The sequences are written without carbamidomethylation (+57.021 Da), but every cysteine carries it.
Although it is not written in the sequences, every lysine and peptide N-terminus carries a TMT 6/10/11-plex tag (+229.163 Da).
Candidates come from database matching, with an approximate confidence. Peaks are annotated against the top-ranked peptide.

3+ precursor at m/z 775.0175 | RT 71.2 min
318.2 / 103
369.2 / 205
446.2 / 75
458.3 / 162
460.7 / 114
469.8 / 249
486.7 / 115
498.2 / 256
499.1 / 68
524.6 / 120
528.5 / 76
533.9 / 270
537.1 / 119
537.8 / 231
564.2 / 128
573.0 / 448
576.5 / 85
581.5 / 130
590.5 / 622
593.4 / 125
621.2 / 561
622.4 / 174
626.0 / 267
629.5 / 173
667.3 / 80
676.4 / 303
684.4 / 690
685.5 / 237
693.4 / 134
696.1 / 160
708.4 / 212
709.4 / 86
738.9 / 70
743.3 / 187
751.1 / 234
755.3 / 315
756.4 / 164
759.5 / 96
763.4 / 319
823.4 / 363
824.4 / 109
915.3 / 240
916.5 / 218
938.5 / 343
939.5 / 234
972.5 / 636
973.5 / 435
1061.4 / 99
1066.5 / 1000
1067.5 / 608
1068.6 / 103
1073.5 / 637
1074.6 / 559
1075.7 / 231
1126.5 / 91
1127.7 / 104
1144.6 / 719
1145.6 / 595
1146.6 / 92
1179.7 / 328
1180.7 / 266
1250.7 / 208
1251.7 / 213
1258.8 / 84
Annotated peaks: y3+ +GHR (369.2), y4+ +E (498.2), y5+ +W (684.4), y6+ +A (755.3), y7+ +C (915.3), y8+ +G (972.5), y9+ +T (1073.5), y10+ +A (1144.6), y10++ (573.0), y11++ +I (629.5), y12++ +Q (693.4), y13++ +D (751.1), b3+ +NGG (458.3), b5+ +YS (708.4), b6+ +D (823.4), b7+ +D (938.5), b8+ +Q (1066.5), b9+ +I (1179.7), b9++ (590.5), b10+ +A (1250.7), b10++ (626.0), b11++ +T (676.4), y9-H2O++ (528.5), y10-H2O+ (1126.5), b9-H2O++ (581.5), b12-H2O++ (696.1), a4+ (593.4), y4+ isotope (499.1), y5+ isotope (685.5), b5+ isotope (709.4), y6+ isotope (756.4), b6+ isotope (824.4), b7+ isotope (939.5), y8+ isotope (973.5), b8+ isotope (1067.5), y10+ isotope (1145.6), b9+ isotope (1180.7)
Match: NGGYSDDQIATGCAWEGHR
How sure: 99%
Modified residues: only the fixed ones; Share of listed intensity explained: 71%; Bonds covered: 13 of 18; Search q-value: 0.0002; Organism: Paratrimastix pyriformis

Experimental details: The sample originates from Paratrimastix pyriformis. The sample: material: cells; tmt channels: differential centrifugation subcellular fractions (LOPIT). Proteins were proteolysed with trypsin. Recorded with CID fragmentation (instrument: Orbitrap Fusion). Fragment tolerance: 0.5 m/z.